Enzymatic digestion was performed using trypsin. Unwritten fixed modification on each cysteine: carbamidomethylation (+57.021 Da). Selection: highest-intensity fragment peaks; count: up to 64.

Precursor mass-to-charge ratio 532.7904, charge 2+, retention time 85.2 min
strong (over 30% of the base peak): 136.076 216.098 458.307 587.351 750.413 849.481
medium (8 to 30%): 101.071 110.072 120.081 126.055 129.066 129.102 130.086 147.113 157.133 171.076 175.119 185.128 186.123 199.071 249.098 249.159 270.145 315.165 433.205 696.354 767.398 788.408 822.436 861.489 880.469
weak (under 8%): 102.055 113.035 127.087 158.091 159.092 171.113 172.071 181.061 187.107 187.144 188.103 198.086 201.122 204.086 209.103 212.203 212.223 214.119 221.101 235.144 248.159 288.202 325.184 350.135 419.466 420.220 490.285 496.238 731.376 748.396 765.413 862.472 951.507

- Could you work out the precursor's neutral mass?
  Using (m/z − 1.00728) × 2, the mass is 1063.566 Da.

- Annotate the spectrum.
  immonium E 102.055; immonium Y 136.076; y1-NH3 158.091; int(GL) 171.113; y1 175.119; int(NV-CO) 186.123; a2 188.103; b2-H2O 198.086; b2-NH3 199.071; int(NV) 214.119; b2 216.098; y2 288.202; b3 315.165; int(YEG) 350.135; y4 458.307; y5 587.351; y6 750.413; y7 849.481

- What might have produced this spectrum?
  {"TNVYEGLLR": "99%"}

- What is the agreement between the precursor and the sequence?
  The error is 0.0 ppm relative to the theoretical m/z of 532.7904.

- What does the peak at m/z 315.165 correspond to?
  m/z 315.165: b3, the first 3 residues (TNV), charge 1+.

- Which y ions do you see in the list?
  y1, y2, y4, y5, y6 and y7.

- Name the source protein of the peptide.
  Non-receptor tyrosine-protein kinase TYK2 (Tyk2, Q9R117), residues 601 to 609.